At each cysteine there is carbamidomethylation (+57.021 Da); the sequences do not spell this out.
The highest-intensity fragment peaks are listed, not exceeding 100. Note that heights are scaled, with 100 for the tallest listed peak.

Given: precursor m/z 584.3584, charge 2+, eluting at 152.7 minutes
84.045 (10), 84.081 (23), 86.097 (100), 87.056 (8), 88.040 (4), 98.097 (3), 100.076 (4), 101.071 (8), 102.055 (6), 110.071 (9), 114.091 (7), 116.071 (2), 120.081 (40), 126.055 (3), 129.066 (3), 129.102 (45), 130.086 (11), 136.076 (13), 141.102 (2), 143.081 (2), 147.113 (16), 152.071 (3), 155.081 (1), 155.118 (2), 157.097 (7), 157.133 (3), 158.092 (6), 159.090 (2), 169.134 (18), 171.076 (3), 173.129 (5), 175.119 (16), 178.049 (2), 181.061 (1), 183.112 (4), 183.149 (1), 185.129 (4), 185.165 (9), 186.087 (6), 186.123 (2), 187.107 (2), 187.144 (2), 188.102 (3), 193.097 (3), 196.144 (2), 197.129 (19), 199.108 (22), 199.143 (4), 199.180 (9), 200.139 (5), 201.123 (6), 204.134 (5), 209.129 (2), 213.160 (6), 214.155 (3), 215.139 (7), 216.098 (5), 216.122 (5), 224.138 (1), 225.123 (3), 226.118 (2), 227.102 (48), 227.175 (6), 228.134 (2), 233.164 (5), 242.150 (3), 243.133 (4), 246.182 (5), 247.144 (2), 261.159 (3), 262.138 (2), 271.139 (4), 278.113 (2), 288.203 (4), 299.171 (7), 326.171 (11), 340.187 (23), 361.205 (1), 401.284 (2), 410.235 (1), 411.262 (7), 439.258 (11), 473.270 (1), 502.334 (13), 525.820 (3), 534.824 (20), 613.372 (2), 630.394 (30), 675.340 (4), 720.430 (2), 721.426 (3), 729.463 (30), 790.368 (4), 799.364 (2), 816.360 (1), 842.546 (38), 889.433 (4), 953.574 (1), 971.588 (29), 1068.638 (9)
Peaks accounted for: {"84.045": "Imm-E-H2O", "86.097": "Imm-L/I", "101.071": "Imm-Q", "102.055": "Imm-E", "158.092": "y(1)-NH3", "169.134": "a(2)", "175.119": "y(1)", "185.165": "internal LV-CO", "187.144": "internal TI-CO", "197.129": "b(2)", "199.108": "internal PE-CO", "199.180": "internal IL-CO", "200.139": "internal VQ-CO", "213.160": "internal LV", "215.139": "internal TI", "225.123": "internal EL-H2O", "227.102": "internal PE", "227.175": "internal IL", "228.134": "internal VQ", "243.133": "internal EL", "288.203": "y(2)", "326.171": "b(3)", "340.187": "internal PEL", "401.284": "y(3)", "411.262": "a(4)", "439.258": "b(4)", "502.334": "y(4)", "525.820": "y(9)-H2O 2+", "534.824": "y(9) 2+", "613.372": "y(5)-NH3", "630.394": "y(5)", "729.463": "y(6)", "842.546": "y(7)", "953.574": "y(8)-H2O", "971.588": "y(8)", "1068.638": "y(9)"}
Suggested sequence: VPELVQTILR
Confidence: very high, 99%
Other candidates: none
PTMs: none
Molecular formula: C53H94N14O15
Calculated monoisotopic mass: 1166.7023 Da
Bond coverage: 9 of 9
Likely interfering peptide: GVNAIVYM(ox)VDAADRDK [z=3] - y(1) 147.113, b(2) 157.097, y(2) 262.138, b(3) 271.139, y(6) 675.340, y(7) 790.368, y(8) 889.433

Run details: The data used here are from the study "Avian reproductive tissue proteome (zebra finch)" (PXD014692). The sample was prepared from Taeniopygia guttata. Sample details: run type: fraction series; extract: RIPA buffer protein extract, SDS-PAGE in-gel tryptic digest. Protein cleavage by trypsin. Acquisition: HCD on Q Exactive.